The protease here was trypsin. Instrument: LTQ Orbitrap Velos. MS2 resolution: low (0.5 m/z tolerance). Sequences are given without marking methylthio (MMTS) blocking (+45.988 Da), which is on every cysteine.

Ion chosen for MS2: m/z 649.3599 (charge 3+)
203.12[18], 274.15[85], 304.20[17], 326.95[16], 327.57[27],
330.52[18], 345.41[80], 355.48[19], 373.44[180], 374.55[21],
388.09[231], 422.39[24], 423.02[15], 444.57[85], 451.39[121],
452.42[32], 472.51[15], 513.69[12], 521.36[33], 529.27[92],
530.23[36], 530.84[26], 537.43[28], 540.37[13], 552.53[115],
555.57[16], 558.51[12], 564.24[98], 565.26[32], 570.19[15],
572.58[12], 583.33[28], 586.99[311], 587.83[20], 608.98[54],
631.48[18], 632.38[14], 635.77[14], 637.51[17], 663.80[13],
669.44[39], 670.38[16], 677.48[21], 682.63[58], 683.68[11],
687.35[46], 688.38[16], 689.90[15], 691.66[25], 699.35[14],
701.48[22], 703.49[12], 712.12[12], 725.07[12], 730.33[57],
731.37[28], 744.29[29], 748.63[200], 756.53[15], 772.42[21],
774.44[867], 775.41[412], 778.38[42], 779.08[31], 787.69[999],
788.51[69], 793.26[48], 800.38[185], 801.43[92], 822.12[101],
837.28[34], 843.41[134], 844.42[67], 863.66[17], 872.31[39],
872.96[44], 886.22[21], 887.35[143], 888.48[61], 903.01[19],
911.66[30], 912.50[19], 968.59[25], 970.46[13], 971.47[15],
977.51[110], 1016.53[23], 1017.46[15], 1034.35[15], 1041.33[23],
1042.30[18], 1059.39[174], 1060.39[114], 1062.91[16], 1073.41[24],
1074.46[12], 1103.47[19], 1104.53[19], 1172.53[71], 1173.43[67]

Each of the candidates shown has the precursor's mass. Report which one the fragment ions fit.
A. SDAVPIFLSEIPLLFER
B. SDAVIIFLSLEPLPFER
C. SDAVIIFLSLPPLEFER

SDAVPIFLSEIPLLFER, option A.

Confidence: high, 99%
Assigned peaks: 451.39 (y3+), 564.24 (y4+), 677.48 (y5+), 774.44 (y6+), 388.09 (y6++), 887.35 (y7+), 444.57 (y7++), 1016.53 (y8+), 552.53 (y9++), 608.98 (y10++), 787.69 (y13++), 274.15 (b3+), 583.33 (b6+), 730.33 (b7+), 843.41 (b8+), 422.39 (b8++), 1059.39 (b10+), 1172.53 (b11+), 586.99 (b11++), 748.63 (b14++), 822.12 (b15++), 452.42 (y3+ iso1), 731.37 (b7+ iso1), 775.41 (y6+ iso1), 844.42 (b8+ iso1), 888.48 (y7+ iso1), 1017.46 (y8+ iso1), 1060.39 (b10+ iso1)